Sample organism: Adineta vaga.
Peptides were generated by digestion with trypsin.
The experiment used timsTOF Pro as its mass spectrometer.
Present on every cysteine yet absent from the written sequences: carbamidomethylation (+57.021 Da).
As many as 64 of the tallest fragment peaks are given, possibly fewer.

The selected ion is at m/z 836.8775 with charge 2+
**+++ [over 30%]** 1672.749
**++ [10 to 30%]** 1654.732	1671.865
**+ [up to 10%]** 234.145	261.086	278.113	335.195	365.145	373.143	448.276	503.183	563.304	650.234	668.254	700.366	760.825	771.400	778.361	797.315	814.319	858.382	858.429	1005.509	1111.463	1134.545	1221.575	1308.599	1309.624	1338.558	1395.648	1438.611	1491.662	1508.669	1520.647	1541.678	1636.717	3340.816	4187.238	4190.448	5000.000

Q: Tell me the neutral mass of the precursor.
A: A neutral mass of 1671.740 Da follows from (m/z − 1.00728) × 2.

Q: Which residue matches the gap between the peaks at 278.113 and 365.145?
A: gap=87.032; residue=serine (S); residue mass=87.032

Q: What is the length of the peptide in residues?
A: Residue count: 15.

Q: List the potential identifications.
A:
1. YNSSSEFSAHDITSK - secure, 99%

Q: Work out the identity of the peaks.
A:
y(2) 234.145
b(2)-NH3 261.086
b(2) 278.113
y(3) 335.195
b(3) 365.145
y(4) 448.276
y(5) 563.304
b(6)-H2O 650.234
b(6) 668.254
y(6) 700.366
y(7) 771.400
b(7)-H2O 797.315
y(8) 858.429
y(9) 1005.509
y(10) 1134.545
y(11) 1221.575
y(12) 1308.599
b(12) 1338.558
y(13) 1395.648
y(14)-H2O 1491.662
parent 1672.749

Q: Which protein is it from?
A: DNA repair endonuclease XPF (IZO911_LOCUS14210, A0A814C948, Adineta steineri), residues 741 to 755 (other genes whose proteins hold it: 4).